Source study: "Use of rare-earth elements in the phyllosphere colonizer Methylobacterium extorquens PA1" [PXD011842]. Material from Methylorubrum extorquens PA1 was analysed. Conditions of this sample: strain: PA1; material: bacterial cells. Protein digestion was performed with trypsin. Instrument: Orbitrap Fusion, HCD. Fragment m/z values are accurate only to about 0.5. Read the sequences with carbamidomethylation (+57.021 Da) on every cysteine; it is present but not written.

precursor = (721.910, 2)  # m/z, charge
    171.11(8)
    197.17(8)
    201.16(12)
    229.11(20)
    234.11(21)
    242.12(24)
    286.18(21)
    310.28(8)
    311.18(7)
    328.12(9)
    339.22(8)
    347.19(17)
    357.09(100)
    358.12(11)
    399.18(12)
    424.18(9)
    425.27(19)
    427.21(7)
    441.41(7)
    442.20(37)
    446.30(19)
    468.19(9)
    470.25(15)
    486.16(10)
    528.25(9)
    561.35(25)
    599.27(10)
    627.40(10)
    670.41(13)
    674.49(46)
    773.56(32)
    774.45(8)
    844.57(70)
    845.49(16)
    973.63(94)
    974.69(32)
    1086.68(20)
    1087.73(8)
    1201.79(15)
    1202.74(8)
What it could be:
1) AGLDIEAVLDVISK, firm, 99%
Formula: C64H111N15O22
Calculated monoisotopic mass: 1441.8028 Da
Explained intensity: 78%
Bond coverage: 10 of 13
Neutral mass: 1441.805 Da
Fragment assignments:
    171.11(8) (?)
    197.17(8) (?)
    201.16(12) (?)
    229.11(20) (?)
    234.11(21) (y2+)
    242.12(24) (b3+)
    286.18(21) (?)
    310.28(8) (?)
    311.18(7) (?)
    328.12(9) (?)
    339.22(8) (b4-H2O+)
    347.19(17) (y3+)
    357.09(100) (b4+)
    358.12(11) (b4+ 13C)
    399.18(12) (?)
    424.18(9) (?)
    425.27(19) (?)
    427.21(7) (?)
    441.41(7) (?)
    442.20(37) (a5+)
    446.30(19) (y4+)
    468.19(9) (?)
    470.25(15) (b5+)
    486.16(10) (?)
    528.25(9) (?)
    561.35(25) (y5+)
    599.27(10) (b6+)
    627.40(10) (?)
    670.41(13) (b7+)
    674.49(46) (y6+)
    773.56(32) (y7+)
    774.45(8) (y7+ 13C)
    844.57(70) (y8+)
    845.49(16) (y8+ 13C)
    973.63(94) (y9+)
    974.69(32) (y9+ 13C)
    1086.68(20) (y10+)
    1087.73(8) (y10+ 13C)
    1201.79(15) (y11+)
    1202.74(8) (y11+ 13C)